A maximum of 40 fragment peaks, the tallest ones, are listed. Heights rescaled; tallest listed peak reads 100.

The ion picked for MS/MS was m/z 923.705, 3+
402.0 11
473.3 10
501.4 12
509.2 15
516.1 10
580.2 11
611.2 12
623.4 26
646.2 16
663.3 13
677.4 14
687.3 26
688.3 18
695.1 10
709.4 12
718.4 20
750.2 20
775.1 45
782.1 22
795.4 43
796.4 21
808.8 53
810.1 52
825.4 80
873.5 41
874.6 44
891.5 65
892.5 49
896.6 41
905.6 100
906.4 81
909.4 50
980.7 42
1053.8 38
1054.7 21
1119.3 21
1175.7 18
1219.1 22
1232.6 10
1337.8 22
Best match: SSSASNEFVPNTSDNNNNSN(deam)NHN(deam)M(ox)R
Probability correct: 10%
Runners-up: SSSASNEFVPNTSDNNNNSN(deam)N(deam)HNM(ox)R - 10%; SSSASNEFVPNTSDNNN(deam)NSN(deam)NHNM(ox)R - 5%; SSSASNEFVPNTSDNNNN(deam)SN(deam)NHNM(ox)R - 5%
The site of the modification is ambiguous.
Neutral mass: 2768.093 Da
Fragment matches, taking the likeliest candidate: [(516.1, "b_6-H2O"), (611.2, "b_12++"), (646.2, "b_7-NH3 or b_13-H2O++"), (663.3, "b_7"), (775.1, "y_13++"), (810.1, "b_8"), (825.4, "y_14++"), (874.6, "b_17-H2O++"), (891.5, "b_9-H2O"), (909.4, "b_9"), (980.7, "y_17++"), (1053.8, "y_18++"), (1175.7, "y_20++"), (1219.1, "y_21++"), (1232.6, "y_10")]

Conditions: Sample source (organism): Saccharomyces cerevisiae. Recorded for this sample: material: Snf2-GFP affinity purification; extract: GFP nanobody pull-down, in-gel trypsin digest. The proteins underwent trypsin digestion. Mass spectrometer used: Orbitrap Fusion. Fragment masses are of low resolution, good to about 0.5 m/z.